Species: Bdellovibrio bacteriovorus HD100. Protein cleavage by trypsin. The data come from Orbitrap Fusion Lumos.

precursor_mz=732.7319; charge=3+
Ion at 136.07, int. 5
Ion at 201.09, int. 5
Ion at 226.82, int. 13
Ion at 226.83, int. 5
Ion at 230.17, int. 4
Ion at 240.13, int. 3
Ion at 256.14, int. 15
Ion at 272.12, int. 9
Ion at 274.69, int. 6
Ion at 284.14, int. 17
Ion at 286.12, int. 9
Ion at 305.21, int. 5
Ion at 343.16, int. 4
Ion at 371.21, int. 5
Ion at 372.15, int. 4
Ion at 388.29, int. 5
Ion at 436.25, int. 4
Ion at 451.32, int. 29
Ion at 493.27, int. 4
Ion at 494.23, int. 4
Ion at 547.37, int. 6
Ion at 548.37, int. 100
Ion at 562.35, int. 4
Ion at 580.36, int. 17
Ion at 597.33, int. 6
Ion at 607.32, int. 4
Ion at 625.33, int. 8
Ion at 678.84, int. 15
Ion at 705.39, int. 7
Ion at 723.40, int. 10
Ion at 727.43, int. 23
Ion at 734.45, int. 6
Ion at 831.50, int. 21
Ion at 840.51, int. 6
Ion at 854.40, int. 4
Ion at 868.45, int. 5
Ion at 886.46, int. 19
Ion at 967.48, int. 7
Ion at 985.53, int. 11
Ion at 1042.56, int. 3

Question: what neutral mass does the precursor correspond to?
From (m/z − 1.00728) × 3 we get 2195.174 Da.

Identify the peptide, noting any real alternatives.
(+304.21)-MISSYVGENALFEK(+304.21) (prob. 0.99)

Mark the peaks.
451.32: y1 | 727.43: y3 | 886.46: b5 | 580.36: y2 | 985.53: b6 | 723.40: b4 | 705.39: b4-H2O | 597.33: y8-H2O++ | 840.51: y4 | 305.21: whole tag | 868.45: b5-H2O | 136.07: immonium Y | 562.35: y2-H2O | 372.15: int(GENA) | 436.25: b1 | 1042.56: b7

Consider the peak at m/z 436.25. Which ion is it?
m/z 436.25 is identified as b1, representing the first residue (M), charge 1+.